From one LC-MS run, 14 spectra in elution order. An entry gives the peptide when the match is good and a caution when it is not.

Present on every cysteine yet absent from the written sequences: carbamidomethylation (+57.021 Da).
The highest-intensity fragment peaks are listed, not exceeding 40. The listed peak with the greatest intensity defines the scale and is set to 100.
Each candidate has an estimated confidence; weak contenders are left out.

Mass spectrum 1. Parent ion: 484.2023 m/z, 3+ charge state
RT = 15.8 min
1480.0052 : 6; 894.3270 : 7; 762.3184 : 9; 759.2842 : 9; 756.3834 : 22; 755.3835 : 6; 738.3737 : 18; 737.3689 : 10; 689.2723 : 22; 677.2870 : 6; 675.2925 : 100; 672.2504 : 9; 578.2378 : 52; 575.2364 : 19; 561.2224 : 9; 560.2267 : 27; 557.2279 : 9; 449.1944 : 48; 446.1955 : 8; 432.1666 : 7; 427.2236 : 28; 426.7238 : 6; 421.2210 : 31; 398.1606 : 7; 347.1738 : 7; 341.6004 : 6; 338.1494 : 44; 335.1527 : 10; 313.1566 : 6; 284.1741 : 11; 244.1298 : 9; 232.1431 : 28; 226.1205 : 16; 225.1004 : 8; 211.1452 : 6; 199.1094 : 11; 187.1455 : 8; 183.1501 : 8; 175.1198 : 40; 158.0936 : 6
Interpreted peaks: y1 +R = 175.1198, y2 +C = 335.1527, y3 +N = 449.1944, y3 2+ = 225.1004, y4 +E = 578.2378, y5 +P = 675.2925, y5 2+ = 338.1494, y6 +S = 762.3184, b2 +DK = 244.1298, b4 +SD = 446.1955, b5 +E = 575.2364, b6 +N = 689.2723, y1-NH3 = 158.0936, y3-NH3 = 432.1666, y4-H2O = 560.2267, b2-H2O = 226.1205, b3-H2O = 313.1566, b5-H2O = 557.2279, b6-NH3 = 672.2504, b7-NH3 = 759.2842
Putative peptide: DKSDENSPENCR (confidence 0.99)

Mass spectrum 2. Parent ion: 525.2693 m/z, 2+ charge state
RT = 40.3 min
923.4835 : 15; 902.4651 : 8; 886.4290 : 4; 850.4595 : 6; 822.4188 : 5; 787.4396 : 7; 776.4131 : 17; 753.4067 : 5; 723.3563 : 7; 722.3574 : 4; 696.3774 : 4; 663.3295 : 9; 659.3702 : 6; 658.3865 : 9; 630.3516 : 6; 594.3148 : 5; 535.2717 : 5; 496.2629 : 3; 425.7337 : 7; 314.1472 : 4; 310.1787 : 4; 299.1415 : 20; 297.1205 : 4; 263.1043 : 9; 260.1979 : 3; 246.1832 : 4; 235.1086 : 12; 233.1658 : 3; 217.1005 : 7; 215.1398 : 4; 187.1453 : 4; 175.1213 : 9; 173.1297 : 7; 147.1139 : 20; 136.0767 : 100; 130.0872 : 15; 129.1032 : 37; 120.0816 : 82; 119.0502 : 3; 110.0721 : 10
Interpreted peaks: y1 +K = 147.1139, y2 +V = 246.1832, y7 = 787.4396, y8 +D = 902.4651, b2 +FD = 263.1043, y1-H2O = 129.1032, y1-NH3 = 130.0872, a2 = 235.1086, GQQ internal = 314.1472, F immonium = 120.0816
Putative peptide: FDEGQQVVK (confidence 0.99)
Protein: Microvitellogenin-like (A0A8R2DPG3); Protein's organism: Bombyx mori

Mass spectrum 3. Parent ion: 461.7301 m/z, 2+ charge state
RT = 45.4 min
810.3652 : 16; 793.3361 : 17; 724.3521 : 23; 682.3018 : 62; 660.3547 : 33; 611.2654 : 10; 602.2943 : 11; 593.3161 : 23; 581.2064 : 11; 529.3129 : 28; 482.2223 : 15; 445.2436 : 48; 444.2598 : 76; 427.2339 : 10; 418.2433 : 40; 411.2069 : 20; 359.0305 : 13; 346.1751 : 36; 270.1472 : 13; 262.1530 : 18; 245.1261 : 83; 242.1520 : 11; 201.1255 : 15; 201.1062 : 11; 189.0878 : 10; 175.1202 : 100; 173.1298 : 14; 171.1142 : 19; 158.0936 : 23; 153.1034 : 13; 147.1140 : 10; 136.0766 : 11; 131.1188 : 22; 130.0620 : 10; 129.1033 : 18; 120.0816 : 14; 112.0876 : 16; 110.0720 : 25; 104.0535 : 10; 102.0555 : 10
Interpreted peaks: y1 +R = 175.1202, y2 +S = 262.1530, y5 +AM(+15.99)L = 593.3161, y6 +M = 724.3521, y7 2+ +P = 411.2069, y1-NH3 = 158.0936, y2-NH3 = 245.1261, y5-CH4SO = 529.3129, y6-CH4SO = 660.3547, a2 = 171.1142, M immonium = 104.0535, R-NH3 immonium = 112.0876
Putative peptide: TPMAM(+15.99)LSR (confidence 0.95) or TPM(+15.99)AMLSR (confidence 0.05)
The site of the modification is ambiguous.
Protein: Gephyrin (BmGphn, A0A2Z6BY24); Protein's organism: Bombyx mori

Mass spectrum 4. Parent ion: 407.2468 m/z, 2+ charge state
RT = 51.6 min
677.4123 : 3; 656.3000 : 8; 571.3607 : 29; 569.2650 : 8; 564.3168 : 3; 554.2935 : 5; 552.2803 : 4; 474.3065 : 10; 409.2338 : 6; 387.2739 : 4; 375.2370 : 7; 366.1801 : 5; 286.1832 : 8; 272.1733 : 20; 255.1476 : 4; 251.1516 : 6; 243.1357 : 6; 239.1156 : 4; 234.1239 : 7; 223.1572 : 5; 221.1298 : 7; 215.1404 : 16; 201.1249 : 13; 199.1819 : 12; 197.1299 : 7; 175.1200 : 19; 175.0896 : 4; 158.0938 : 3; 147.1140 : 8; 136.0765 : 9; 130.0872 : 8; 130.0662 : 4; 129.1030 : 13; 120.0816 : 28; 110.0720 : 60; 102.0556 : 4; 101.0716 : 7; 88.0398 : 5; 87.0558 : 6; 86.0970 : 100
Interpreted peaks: y1 +R = 175.1200, y3 +LV = 387.2739, y4 +S = 474.3065, y5 +P = 571.3607, y5 2+ = 286.1832, b2 +IE = 243.1357, y1-NH3 = 158.0938, a2 = 215.1404, SL internal = 201.1249, L/I immonium = 86.0970, E immonium = 102.0556
Putative peptide: IEPSLVR (confidence 0.95)
Protein: trypsin (A0A8R2QYS1); Protein's organism: Bombyx mori

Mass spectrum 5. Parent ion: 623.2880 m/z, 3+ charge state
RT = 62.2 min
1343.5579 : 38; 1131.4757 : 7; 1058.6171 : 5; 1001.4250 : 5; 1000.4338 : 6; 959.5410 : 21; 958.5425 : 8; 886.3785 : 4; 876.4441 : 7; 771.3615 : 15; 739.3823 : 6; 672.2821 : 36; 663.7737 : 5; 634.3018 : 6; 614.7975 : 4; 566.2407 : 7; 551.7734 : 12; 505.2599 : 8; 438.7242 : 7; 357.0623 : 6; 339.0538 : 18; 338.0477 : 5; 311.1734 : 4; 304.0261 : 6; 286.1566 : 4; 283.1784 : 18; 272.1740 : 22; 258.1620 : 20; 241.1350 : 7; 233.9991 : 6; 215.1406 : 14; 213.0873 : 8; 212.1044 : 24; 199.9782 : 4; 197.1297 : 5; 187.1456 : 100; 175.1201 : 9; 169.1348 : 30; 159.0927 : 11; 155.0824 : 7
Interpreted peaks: y1 +R = 175.1201, y4 +AMQ = 505.2599, y5 +E = 634.3018, y6 +H = 771.3615, y8 +ND = 1000.4338, y9 +M = 1131.4757, y9 2+ = 566.2407, y11 +PD = 1343.5579, y11 2+ = 672.2821, b2 +TL = 215.1406, y2-NH3 = 286.1566, y11-NH3 2+ = 663.7737, b2-H2O = 197.1297, b4-H2O = 311.1734, a2 = 187.1456, GP internal = 155.0824, GGP internal = 212.1044, PD internal = 213.0873
Putative peptide: TLGGPVPDMNDHEAMQR (confidence 0.99)
Protein: Mitochondrial import receptor subunit TOM20 homolog (A0A8R2AGQ8); Protein's organism: Bombyx mori

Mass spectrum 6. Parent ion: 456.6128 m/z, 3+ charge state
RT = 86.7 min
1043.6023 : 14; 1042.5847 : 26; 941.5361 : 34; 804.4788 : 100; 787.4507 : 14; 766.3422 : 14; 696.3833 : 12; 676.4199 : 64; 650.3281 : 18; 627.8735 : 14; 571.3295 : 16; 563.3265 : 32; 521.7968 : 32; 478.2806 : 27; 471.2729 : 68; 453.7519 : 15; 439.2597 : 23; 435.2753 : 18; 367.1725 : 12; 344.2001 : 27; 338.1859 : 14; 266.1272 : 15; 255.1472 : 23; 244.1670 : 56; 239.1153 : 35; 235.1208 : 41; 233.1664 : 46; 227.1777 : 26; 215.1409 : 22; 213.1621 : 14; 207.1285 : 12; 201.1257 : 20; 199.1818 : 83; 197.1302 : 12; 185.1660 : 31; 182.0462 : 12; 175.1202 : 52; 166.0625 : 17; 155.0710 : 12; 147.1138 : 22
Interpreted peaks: y1 +R = 175.1202, y3 +FL = 435.2753, y5 +LQ = 676.4199, y6 +Q = 804.4788, y7 +H = 941.5361, y7 2+ = 471.2729, y8 +T = 1042.5847, y8 2+ = 521.7968, y9 2+ +V = 571.3295, y10 2+ +L = 627.8735, b2 +IL = 227.1777, y6-NH3 = 787.4507, a2 = 199.1818, LV-CO internal = 185.1660, VT internal = 201.1257, LV internal = 213.1621, TH internal = 239.1153, HQ internal = 266.1272, VTH internal = 338.1859, THQ internal = 367.1725
Putative peptide: ILVTHQLQFLR (confidence 0.99)

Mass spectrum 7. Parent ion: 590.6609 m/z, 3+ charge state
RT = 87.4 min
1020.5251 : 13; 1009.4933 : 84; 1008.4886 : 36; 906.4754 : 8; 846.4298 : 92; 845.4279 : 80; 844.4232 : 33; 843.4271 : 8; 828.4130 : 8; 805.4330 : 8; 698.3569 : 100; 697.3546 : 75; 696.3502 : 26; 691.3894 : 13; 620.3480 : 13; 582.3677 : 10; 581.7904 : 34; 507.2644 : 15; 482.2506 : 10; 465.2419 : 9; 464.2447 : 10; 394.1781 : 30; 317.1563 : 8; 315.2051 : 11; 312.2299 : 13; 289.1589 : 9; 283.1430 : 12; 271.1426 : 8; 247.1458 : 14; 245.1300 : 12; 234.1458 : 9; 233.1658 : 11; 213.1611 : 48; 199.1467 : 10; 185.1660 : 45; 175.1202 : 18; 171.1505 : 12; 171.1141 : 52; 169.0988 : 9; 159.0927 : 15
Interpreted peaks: y2 +SK = 234.1458, y3 +C = 394.1781, y4 +I = 507.2644, y5 +L = 620.3480, y6 +A = 691.3894, y7 +N = 805.4330, y8 +T = 906.4754, y9 +N = 1020.5251, b2 +VL = 213.1611, b3 +V = 312.2299, b6 +VGN = 582.3677, y4-H2O 2+ = 245.1300, a2 = 185.1660, VGN internal = 271.1426, NPA internal = 283.1430
Putative peptide: VLVVGNPANTNALICSK (confidence 0.99)

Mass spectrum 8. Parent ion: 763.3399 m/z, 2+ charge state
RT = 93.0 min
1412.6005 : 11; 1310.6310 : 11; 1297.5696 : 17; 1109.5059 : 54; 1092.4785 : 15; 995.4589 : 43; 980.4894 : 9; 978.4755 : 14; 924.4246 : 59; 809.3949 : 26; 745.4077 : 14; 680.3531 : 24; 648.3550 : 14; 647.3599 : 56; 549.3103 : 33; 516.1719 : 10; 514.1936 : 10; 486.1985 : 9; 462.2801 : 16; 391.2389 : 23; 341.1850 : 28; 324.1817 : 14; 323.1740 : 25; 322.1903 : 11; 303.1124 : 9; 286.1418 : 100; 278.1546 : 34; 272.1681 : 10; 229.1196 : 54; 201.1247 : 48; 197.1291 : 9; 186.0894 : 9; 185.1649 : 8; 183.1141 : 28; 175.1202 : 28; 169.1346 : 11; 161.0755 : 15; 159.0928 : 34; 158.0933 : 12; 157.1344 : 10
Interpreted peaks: y2 +MK = 278.1546, y3 +L = 391.2389, y4 +A = 462.2801, y5 +S = 549.3103, y6 +M = 680.3531, y7 +E = 809.3949, y8 +D = 924.4246, y9 +A = 995.4589, y10 +N = 1109.5059, y12 +GM = 1297.5696, y13 +D = 1412.6005, b2 +LD = 229.1196, b3 +G = 286.1418, y10-NH3 = 1092.4785, a2 = 201.1247, NA-CO internal = 158.0933, NA internal = 186.0894, GMN internal = 303.1124
Putative peptide: LDGMNADEMSALMK (confidence 0.99)

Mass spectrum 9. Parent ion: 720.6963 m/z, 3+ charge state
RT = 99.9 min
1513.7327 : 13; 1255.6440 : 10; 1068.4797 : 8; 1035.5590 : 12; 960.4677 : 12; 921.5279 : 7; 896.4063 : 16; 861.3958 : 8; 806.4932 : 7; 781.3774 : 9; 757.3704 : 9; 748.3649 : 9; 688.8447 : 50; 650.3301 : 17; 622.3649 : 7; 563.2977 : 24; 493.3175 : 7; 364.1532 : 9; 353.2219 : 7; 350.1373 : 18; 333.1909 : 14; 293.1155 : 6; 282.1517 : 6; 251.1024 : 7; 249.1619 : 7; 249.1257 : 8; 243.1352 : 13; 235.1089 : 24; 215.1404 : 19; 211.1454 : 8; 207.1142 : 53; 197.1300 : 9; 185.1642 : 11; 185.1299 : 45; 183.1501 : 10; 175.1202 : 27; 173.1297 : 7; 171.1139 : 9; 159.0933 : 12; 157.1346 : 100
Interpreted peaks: y4 = 493.3175, y5 +E = 622.3649, y7 +AL = 806.4932, y8 +D = 921.5279, y9 +N = 1035.5590, y11 +GY = 1255.6440, y14 +GSN = 1513.7327, y14 2+ = 757.3704, b2 +AI = 185.1299, y14-H2O 2+ = 748.3649, a2 = 157.1346, ADY internal = 350.1373
Putative peptide: AIADYLGSNGYNDALEAFKK (confidence 0.90)
Protein: Lissencephaly-1 homolog (A0A8R2QT64); Protein's organism: Bombyx mori

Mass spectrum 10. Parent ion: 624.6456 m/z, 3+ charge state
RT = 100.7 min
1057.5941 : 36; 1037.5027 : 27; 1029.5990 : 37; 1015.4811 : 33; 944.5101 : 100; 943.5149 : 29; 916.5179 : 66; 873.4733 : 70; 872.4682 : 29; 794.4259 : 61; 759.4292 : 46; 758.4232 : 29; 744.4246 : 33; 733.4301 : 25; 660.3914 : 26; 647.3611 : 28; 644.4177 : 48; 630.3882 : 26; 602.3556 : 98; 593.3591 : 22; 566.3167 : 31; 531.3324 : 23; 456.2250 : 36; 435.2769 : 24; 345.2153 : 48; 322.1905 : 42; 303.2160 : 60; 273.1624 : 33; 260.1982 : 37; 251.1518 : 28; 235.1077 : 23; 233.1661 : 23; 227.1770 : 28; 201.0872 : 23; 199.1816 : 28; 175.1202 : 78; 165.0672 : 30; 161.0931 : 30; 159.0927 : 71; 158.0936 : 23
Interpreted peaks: y1 +R = 175.1202, y2 +F = 322.1905, y3 +I = 435.2769, y4 +M = 566.3167, y1-NH3 = 158.0936, a2 = 161.0931, W immonium = 159.0927
Putative peptide: TSNNIIKSDM(+15.99)WMIFR (confidence 0.85)

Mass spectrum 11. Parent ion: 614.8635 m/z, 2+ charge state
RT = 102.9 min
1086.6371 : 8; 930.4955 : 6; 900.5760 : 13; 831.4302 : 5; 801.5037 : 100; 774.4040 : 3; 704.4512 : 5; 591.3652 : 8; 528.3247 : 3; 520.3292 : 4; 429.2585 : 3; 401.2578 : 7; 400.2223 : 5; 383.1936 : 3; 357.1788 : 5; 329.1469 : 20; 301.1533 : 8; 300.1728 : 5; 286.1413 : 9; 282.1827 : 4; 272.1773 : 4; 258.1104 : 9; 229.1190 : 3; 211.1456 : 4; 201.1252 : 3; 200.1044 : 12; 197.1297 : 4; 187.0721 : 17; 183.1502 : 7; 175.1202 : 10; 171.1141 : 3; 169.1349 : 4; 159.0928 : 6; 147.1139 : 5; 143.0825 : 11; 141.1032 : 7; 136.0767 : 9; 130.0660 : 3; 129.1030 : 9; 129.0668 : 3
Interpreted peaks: y1 +R = 175.1202, y4 +FVV = 520.3292, y5 +A = 591.3652, y6 +L = 704.4512, y7 +P = 801.5037, y7 2+ = 401.2578, y8 +V = 900.5760, y10 +GE = 1086.6371, b2 +AA = 143.0825, b3 +G = 200.1044, b4 +E = 329.1469, a4 = 301.1533, AG internal = 129.0668, VP-CO internal = 169.1349, PL-CO internal = 183.1502, GE internal = 187.0721, VP internal = 197.1297, EV-CO internal = 201.1252, PL internal = 211.1456, EV internal = 229.1190, AGE internal = 258.1104, PLA internal = 282.1827, GEV internal = 286.1413, AGEV internal = 357.1788, GEVP internal = 383.1936, PLAFV internal = 528.3247
Putative peptide: AAGEVPLAFVVR (confidence 0.90)
Protein: Luciferin 4-monooxygenase (101735849, A0A8R2R2D4); Protein's organism: Bombyx mori

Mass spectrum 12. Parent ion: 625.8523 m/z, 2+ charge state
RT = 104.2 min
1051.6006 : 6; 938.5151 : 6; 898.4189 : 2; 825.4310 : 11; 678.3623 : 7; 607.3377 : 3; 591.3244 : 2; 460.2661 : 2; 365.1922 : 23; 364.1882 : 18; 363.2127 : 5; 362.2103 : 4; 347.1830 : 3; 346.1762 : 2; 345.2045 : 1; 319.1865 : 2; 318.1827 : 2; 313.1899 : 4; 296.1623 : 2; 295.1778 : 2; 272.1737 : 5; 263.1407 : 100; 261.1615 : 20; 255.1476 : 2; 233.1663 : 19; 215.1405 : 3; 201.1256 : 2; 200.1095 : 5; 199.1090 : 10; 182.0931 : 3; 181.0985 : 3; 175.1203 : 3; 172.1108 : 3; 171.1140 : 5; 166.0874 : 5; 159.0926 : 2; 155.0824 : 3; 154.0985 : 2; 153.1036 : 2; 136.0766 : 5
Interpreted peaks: y1 +R = 175.1203, y2 +P = 272.1737, y5 +ATF = 591.3244, y6 +S = 678.3623, y7 +F = 825.4310, y8 +L = 938.5151, y9 +L = 1051.6006, b3 +QAL = 313.1899, y2-NH3 = 255.1476, b2-H2O = 182.0931, b3-H2O = 295.1778, a2 = 172.1108
Putative peptide: QALLFSATFPR (confidence 0.99)
Protein: RNA helicase (A0A8R1WFB8); Protein's organism: Bombyx mori

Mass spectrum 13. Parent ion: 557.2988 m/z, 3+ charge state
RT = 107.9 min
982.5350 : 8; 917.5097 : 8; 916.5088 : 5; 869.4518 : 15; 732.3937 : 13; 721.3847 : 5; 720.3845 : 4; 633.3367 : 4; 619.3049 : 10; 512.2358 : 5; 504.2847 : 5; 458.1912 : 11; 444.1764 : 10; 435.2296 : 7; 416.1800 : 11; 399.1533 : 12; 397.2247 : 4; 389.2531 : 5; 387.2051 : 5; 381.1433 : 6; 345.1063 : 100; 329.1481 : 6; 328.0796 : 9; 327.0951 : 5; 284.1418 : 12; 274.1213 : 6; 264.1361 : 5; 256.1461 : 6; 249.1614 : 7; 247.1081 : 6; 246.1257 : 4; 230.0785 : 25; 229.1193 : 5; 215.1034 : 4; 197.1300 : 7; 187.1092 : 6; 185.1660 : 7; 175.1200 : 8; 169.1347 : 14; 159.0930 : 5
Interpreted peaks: y1 +R = 175.1200, y3 +LT = 389.2531, y4 +D = 504.2847, y5 +D = 619.3049, y6 +I = 732.3937, y7 +H = 869.4518, y7 2+ = 435.2296, y8 +I = 982.5350, y10 2+ +PW = 633.3367, b2-H2O = 274.1213, b3-H2O = 387.2051, a2 = 264.1361, LPW internal = 397.2247, W immonium = 159.0930
Putative peptide: QYLPWIHIDDLTR (confidence 0.99)
Protein: C14orf124 protein (733038, Q1HPI3); Protein's organism: Bombyx mori

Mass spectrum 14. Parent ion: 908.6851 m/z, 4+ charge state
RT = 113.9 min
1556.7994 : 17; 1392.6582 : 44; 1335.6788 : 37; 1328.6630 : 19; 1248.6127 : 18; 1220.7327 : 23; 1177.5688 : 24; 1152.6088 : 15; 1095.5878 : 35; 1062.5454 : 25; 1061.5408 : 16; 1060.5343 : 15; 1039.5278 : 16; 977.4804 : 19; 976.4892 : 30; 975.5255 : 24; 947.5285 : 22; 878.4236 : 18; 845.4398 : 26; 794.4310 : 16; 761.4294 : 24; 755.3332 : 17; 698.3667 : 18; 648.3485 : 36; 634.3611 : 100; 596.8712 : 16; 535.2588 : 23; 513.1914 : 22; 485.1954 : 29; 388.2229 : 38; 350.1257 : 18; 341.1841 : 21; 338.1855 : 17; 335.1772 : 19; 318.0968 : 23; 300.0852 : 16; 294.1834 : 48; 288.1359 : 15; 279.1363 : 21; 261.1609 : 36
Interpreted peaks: y2 +FK = 294.1834, y5 +PKD = 634.3611, y12 = 1335.6788, y20 2+ = 1095.5878, b2 +FI = 261.1609, DDS-H2O internal = 300.0852, DDS internal = 318.0968, ISH internal = 338.1855, PKD internal = 341.1841
Putative peptide: FIDDSYDEDNDIGTFVISHIGSEDSLLPKDFK (confidence 0.60)

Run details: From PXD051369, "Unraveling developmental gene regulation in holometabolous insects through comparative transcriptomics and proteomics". Sampled organism(s): Bombyx mori. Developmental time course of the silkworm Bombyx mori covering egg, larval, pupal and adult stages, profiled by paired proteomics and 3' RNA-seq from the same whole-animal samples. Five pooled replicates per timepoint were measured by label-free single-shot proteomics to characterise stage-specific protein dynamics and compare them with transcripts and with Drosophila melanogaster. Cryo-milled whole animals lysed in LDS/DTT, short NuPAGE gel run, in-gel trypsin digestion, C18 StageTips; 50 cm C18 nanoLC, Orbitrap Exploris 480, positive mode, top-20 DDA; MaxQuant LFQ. Recorded for this sample: material: whole animal; time: egg, freshly laid (white); stage: egg. Enzyme used for proteolysis: trypsin. The spectra come from Orbitrap Exploris 480, and fragmentation was by HCD.